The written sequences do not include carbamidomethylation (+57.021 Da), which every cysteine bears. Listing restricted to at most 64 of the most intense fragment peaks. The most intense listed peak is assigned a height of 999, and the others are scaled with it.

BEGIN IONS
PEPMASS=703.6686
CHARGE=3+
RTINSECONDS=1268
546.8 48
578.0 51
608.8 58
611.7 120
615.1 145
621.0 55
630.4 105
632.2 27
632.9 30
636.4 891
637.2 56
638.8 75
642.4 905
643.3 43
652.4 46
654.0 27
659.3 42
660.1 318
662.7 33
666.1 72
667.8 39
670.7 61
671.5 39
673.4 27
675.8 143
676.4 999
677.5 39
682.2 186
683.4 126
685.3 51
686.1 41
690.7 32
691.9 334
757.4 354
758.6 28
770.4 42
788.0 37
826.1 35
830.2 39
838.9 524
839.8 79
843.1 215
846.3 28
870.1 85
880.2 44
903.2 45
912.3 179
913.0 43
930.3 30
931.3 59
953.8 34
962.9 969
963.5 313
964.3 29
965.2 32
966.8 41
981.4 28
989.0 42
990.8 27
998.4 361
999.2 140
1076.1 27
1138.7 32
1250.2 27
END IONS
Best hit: IATM[Oxidation]YYEEGM[Oxidation]TQAEIAKK
Estimated confidence: 99%
Modifications: oxidation on M4 and oxidation on M10
Explained intensity: 39%
Bonds covered: 8 of 17
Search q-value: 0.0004
Source protein: DNA-binding transcriptional regulator LsrR (DeoR family) (C8U37_11149, A0A2T5IJE7)
Protein's organism: Trichococcus patagoniensis
Order taken from the database: G9-Q12, A13-K18
Identified fragments:
y10++ 546.8
y11++ or b10++ 611.7
y16+++ or y6-NH3+ 642.4
y6+ 659.3
y12++ 675.8
y13++ 757.4
y14++ 838.9
y15++ 912.3
y16++ 962.9
y17++ 998.4

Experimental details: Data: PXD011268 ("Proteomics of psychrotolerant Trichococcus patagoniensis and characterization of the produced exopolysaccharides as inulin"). Material from Trichococcus patagoniensis was analysed. Experimental condition: strain: DSM 18806T; material: cells; treatment: growth at 30 °C; extract: French press lysate, in-gel tryptic digest; fraction: gel slice c. Cleavage enzyme: trypsin. Instrument and fragmentation method: LTQ Orbitrap, CID. The fragment scans are low resolution (about ±0.5 m/z).